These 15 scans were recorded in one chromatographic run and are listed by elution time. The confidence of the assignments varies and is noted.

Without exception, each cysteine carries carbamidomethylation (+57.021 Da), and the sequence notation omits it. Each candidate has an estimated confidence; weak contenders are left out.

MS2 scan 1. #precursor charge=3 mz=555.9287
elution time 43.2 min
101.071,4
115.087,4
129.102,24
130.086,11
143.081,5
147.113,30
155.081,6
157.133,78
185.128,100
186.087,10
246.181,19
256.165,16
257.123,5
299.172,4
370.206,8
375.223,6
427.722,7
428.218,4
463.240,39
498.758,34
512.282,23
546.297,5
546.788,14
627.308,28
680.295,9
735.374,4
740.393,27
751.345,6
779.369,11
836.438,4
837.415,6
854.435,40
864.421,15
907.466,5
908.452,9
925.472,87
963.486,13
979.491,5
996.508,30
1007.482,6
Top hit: QAN[Deamidated]GGDEAKAQDYVAK (tentative)
Assignments: 101.07 = a1; 129.10 = y1-H2O; 130.09 = y1-NH3; 147.11 = y1; 751.35 = b15-H2O^2+

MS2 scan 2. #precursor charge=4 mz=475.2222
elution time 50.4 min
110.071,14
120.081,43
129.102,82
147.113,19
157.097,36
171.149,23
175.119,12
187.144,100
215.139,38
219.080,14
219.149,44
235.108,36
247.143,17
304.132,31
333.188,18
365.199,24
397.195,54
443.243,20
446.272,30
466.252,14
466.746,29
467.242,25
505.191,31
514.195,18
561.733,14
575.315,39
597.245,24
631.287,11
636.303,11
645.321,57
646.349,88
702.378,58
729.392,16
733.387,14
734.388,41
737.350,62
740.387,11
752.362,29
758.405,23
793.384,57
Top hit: DFNHDSHSSILATD[Dehydrated]QTK (speculative) / DFNHDSHSSILAT[Dehydrated]DQTK (speculative) / DFNHDSHSSILATDQT[Dehydrated]K (speculative)
The fragments leave the site open.
Assignments for the first candidate: 110.07 = imm H; 120.08 = imm F; 129.10 = y1-H2O; 147.11 = y1; 235.11 = a2; 505.19 = b9-H2O^2+; 514.20 = b4; 561.73 = b10-H2O^2+; 645.32 = y6; 740.39 = y7-H2O; 752.36 = y14-H2O^2+; 758.41 = y7

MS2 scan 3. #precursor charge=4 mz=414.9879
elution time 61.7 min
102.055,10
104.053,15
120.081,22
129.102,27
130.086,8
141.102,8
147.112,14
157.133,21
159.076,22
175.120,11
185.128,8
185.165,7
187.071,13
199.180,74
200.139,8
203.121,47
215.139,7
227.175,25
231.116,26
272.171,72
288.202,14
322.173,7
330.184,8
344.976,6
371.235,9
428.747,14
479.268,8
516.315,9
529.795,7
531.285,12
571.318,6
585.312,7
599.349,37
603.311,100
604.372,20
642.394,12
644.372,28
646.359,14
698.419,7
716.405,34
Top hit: NLKIETTDVLRPEK with an M+1 precursor (fair) / N[Deamidated]LKIETTDVLRPEK (speculative)
Deamidation and a 13C precursor both add about 1 Da.
Assignments for the first candidate: 102.06 = imm E; 129.10 = y1-H2O; 130.09 = y1-NH3; 147.11 = y1; 200.14 = a2; 371.24 = y6^2+; 428.75 = y7^2+; 479.27 = y8^2+; 529.80 = y9^2+; 585.31 = y10-H2O^2+; 642.39 = y5

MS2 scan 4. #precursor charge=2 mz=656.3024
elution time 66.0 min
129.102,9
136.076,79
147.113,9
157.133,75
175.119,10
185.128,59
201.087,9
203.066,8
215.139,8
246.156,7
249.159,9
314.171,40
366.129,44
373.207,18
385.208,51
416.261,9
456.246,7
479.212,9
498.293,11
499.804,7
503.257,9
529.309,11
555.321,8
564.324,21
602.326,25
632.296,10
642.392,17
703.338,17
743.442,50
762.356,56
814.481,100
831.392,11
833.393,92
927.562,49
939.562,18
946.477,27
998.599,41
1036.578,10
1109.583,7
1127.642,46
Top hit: SDYLACGEGIAR (firm)
PTMs: only the fixed ones; Elemental formula: C54H86N16O20S; Calculated monoisotopic mass: 1310.5925 Da; Share of listed intensity explained: 33%; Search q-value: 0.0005; Stretches of unproven order: S1-D2, G7-E8, G9-I10
Assignments: 136.08 = imm Y; 175.12 = y1; 203.07 = b2; 246.16 = y2; 366.13 = b3; 416.26 = y4; 479.21 = b4; 602.33 = y6; 762.36 = y7; 833.39 = y8; 946.48 = y9

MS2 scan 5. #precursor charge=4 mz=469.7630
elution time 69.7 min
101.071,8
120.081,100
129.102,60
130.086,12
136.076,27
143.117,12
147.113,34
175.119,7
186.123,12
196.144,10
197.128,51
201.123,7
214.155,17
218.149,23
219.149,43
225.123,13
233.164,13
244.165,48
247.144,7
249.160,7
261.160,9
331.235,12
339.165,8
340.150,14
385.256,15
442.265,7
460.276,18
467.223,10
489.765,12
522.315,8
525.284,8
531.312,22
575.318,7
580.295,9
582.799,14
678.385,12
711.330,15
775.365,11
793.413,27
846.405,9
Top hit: DIIKQLDAGKDFAELAK with an M+1 precursor (firm)
PTMs: none; Elemental formula: C84H139N21O27; Calculated monoisotopic mass: 1874.0149 Da; Share of listed intensity explained: 51%; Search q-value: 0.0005; Stretches of unproven order: D1-L6, G9-K10
Assignments: 101.07 = imm Q; 120.08 = imm F; 129.10 = y1-H2O; 130.09 = y1-NH3; 147.11 = y1; 186.12 = internal-GK; 201.12 = a2; 218.15 = y2; 331.24 = y3; 442.27 = y4-H2O; 460.28 = y4; 489.77 = y9^2+; 525.28 = y10^2+; 531.31 = y5; 582.80 = y11^2+; 678.39 = y6; 793.41 = y7

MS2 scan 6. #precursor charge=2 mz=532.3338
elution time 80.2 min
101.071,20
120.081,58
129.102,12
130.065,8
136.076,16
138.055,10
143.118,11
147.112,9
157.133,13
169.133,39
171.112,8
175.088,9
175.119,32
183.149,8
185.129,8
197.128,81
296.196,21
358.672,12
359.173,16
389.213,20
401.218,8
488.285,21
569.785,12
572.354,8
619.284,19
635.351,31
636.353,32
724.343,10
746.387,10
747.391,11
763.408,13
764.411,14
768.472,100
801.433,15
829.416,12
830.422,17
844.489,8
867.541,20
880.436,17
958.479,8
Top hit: PVVPVIANVR (fair)
Assignments: 169.13 = a2; 175.12 = y1; 197.13 = b2; 296.20 = b3; 572.35 = y5; 768.47 = y7; 867.54 = y8

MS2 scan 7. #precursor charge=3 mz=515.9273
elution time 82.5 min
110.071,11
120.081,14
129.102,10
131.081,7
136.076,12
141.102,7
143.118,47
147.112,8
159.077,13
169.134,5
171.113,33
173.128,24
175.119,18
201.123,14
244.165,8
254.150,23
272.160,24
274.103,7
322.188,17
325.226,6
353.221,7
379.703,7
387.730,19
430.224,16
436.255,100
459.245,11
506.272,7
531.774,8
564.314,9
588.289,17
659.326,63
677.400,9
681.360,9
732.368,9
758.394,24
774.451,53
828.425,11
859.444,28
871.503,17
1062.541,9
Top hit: PTDGLPHFTYLER (fair)
Assignments: 110.07 = imm H; 120.08 = imm F; 136.08 = imm Y; 171.11 = a2; 175.12 = y1; 531.77 = y8^2+; 681.36 = y5; 828.43 = y6; 1062.54 = y8

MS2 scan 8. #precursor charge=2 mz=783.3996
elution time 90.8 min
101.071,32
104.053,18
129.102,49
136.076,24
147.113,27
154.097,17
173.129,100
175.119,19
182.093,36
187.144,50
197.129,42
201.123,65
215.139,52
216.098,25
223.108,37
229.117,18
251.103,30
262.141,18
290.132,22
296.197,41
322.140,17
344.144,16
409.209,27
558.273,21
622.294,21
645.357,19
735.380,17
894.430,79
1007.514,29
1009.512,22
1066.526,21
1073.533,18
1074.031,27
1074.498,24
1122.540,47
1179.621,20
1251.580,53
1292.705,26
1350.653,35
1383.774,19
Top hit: ITVEDLGNSQVFDK with an M+1 precursor (firm)
PTMs: none; Elemental formula: C68H109N17O25; Calculated monoisotopic mass: 1563.7781 Da; Share of listed intensity explained: 65%; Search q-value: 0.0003; Stretches of unproven order: I1-T2, G7-V11
Assignments: 101.07 = imm Q; 129.10 = y1-H2O; 147.11 = y1; 173.13 = internal-TV-CO; 187.14 = a2; 197.13 = b2-H2O; 201.12 = internal-TV; 215.14 = b2; 216.10 = internal-SQ; 229.12 = internal-VE; 262.14 = y2; 296.20 = b3-H2O; 344.14 = internal-VED; 409.21 = y3; 558.27 = b5; 894.43 = y8; 1007.51 = y9; 1122.54 = y10; 1251.58 = y11; 1350.65 = y12

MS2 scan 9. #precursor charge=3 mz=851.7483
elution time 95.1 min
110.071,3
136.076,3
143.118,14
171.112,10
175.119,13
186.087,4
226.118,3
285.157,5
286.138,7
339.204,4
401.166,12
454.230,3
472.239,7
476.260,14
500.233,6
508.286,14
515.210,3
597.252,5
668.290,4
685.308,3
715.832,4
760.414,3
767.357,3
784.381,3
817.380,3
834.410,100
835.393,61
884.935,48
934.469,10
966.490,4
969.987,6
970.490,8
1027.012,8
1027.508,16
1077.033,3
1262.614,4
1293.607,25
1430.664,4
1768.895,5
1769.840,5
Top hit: GLDDVNAVPGALHPDDYTASQIAGR with an M+1 precursor (good)
PTMs: none; Elemental formula: C109H170N32O39; Calculated monoisotopic mass: 2551.2303 Da; Share of listed intensity explained: 56%; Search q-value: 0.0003; Stretches of unproven order: G1-L2, P9-L12, P14-D16, Y17-G24
Assignments: 110.07 = imm H; 136.08 = imm Y; 143.12 = a2; 171.11 = b2; 175.12 = y1; 186.09 = internal-NA; 226.12 = internal-PGA; 285.16 = internal-VNA; 286.14 = b3; 339.20 = internal-PGAL; 401.17 = b4; 472.24 = a5; 476.26 = internal-PGALH; 500.23 = b5; 597.25 = b6-NH3; 668.29 = b7-NH3; 685.31 = b7; 715.83 = y13^2+; 767.36 = b8-NH3; 784.38 = b8; 884.94 = y17^2+; 934.47 = y18^2+; 966.49 = y9; 969.99 = y19^2+; 970.49 = y19^2+ 13C; 1027.01 = y20^2+; 1027.51 = y20^2+ 13C; 1293.61 = y12; 1430.66 = y13

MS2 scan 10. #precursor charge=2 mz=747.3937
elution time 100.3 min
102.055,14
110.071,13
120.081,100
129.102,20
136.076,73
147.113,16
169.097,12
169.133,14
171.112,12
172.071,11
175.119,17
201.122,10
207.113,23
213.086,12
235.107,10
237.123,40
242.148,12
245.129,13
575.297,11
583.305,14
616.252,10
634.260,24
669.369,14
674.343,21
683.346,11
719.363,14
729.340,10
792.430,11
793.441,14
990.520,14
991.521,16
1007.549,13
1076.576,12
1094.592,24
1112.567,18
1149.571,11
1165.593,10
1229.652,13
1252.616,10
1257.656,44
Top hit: GNLEVRPLQSYFA (fair)
Assignments: 102.06 = imm E; 120.08 = imm F; 136.08 = imm Y; 172.07 = b2; 237.12 = y2; 242.15 = internal-LQ; 669.37 = b6; 1076.58 = b10-H2O; 1094.59 = b10; 1229.65 = a11; 1257.66 = b11

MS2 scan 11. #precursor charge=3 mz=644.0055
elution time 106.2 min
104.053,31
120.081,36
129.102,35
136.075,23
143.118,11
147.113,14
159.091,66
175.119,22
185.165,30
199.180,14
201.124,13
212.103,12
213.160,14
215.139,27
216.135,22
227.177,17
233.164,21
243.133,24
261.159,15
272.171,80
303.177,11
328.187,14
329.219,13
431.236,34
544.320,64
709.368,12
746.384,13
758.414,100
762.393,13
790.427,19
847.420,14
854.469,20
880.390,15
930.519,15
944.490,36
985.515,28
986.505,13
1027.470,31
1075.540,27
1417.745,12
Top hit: SKLPNISNMWDVIQQR with an M+1 precursor (tentative) / SKLPNLSNMWDVIQQR with an M+1 precursor (tentative)
Mass alone cannot separate the I and L versions.
Assignments for the first candidate: 104.05 = imm M; 159.09 = imm W; 175.12 = y1; 185.17 = internal-VI-CO; 201.12 = internal-IS; 212.10 = internal-PN; 213.16 = internal-VI; 216.14 = b2; 303.18 = y2; 328.19 = internal-DVI; 329.22 = b3; 431.24 = y3; 544.32 = y4; 758.41 = y6; 854.47 = b8; 944.49 = y7; 985.52 = b9; 1075.54 = y8

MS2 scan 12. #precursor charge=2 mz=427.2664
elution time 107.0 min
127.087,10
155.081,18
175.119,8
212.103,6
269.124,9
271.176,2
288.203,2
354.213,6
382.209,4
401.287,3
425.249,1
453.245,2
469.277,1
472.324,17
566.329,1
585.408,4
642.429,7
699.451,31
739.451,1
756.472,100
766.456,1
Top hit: PGGGIALLR (good) / PGGGLALLR (speculative)
Mass alone cannot separate the I and L versions.
PTMs: none; Elemental formula: C38H68N12O10; Calculated monoisotopic mass: 852.5181 Da; Share of listed intensity explained: 99%; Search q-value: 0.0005; Stretches of unproven order: none
Assignments for the first candidate: 127.09 = a2; 155.08 = b2; 175.12 = y1; 212.10 = b3; 269.12 = b4; 271.18 = y2-NH3; 288.20 = y2; 354.21 = a5; 382.21 = b5; 401.29 = y3; 425.25 = a6; 453.25 = b6; 472.32 = y4; 566.33 = b7; 585.41 = y5; 642.43 = y6; 699.45 = y7; 739.45 = y8-NH3; 756.47 = y8

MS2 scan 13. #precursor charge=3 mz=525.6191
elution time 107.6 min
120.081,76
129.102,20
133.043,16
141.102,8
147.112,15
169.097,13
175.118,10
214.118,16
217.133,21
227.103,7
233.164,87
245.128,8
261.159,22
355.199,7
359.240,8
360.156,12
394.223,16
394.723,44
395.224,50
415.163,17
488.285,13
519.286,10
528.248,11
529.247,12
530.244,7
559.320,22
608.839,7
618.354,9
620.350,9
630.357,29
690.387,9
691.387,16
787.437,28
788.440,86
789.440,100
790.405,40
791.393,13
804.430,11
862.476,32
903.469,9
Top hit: VNVTGSILCAAEAIR with an M+1 precursor (good)
PTMs: only the fixed ones; Elemental formula: C66H116N20O22S; Calculated monoisotopic mass: 1572.8294 Da; Share of listed intensity explained: 14%; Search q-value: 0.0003; Stretches of unproven order: V1-N2, V3-I7, L8-C9, A13-I14
Assignments: 133.04 = imm C(cam); 175.12 = y1; 214.12 = b2; 359.24 = y3; 488.29 = y4; 519.29 = prec-H2O^3+; 559.32 = y5; 630.36 = y6; 903.47 = y8

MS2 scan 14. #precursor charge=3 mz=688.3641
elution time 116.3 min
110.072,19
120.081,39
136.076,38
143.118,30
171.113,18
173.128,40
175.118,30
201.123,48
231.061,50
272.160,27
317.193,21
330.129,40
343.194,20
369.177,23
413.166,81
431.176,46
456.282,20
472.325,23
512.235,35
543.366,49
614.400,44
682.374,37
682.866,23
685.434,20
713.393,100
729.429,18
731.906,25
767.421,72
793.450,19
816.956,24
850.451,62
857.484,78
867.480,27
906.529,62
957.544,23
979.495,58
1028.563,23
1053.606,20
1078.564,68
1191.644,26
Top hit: DDVTVAVTAIVEHPALDAAR (firm)
PTMs: none; Elemental formula: C89H147N25O31; Calculated monoisotopic mass: 2062.0695 Da; Share of listed intensity explained: 66%; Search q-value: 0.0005; Stretches of unproven order: T8-A9, P14-D17
Assignments: 110.07 = imm H; 143.12 = internal-VA-CO; 171.11 = internal-VA; 173.13 = internal-VT-CO; 175.12 = y1; 201.12 = internal-VT; 231.06 = b2; 272.16 = internal-TVA; 317.19 = y3; 330.13 = b3; 343.19 = internal-AVTA; 413.17 = b4-H2O; 431.18 = b4; 512.24 = b5-H2O; 682.37 = y13^2+; 713.39 = y7; 731.91 = y14^2+; 767.42 = y15^2+; 816.96 = y16^2+; 850.45 = y8; 867.48 = y17^2+; 979.50 = y9; 1078.56 = y10; 1191.64 = y11

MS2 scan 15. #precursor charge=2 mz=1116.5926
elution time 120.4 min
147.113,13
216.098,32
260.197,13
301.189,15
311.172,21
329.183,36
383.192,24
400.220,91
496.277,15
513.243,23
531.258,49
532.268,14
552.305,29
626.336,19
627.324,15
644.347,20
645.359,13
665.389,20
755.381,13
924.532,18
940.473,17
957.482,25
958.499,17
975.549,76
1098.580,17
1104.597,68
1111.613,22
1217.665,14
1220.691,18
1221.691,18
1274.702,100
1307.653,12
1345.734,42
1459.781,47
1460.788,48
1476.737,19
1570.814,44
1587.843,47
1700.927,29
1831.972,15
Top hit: NTLAMIQNAGIEPNVIEYLK with an M+1 precursor (firm)
PTMs: none; Elemental formula: C99H163N25O31S; Calculated monoisotopic mass: 2230.1668 Da; Share of listed intensity explained: 80%; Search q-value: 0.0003; Stretches of unproven order: N1-T2, G10-I11, P13-V15, E17-Y18
Assignments: 147.11 = y1; 216.10 = b2; 260.20 = y2; 301.19 = a3; 311.17 = b3-H2O; 329.18 = b3; 383.19 = b4-NH3; 400.22 = b4; 531.26 = b5; 552.31 = y4; 626.34 = b6-H2O; 627.32 = b6-NH3; 644.35 = b6; 665.39 = y5; 755.38 = b7-NH3; 957.48 = b9; 975.55 = y8; 1104.60 = y9; 1274.70 = y11; 1345.73 = y12; 1459.78 = y13; 1460.79 = y13 13C; 1570.81 = y14-NH3; 1587.84 = y14; 1700.93 = y15; 1831.97 = y16

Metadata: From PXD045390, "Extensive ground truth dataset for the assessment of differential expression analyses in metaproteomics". Protease: trypsin. The mass spectrometer used was Orbitrap Exploris 480, with HCD as the fragmentation method.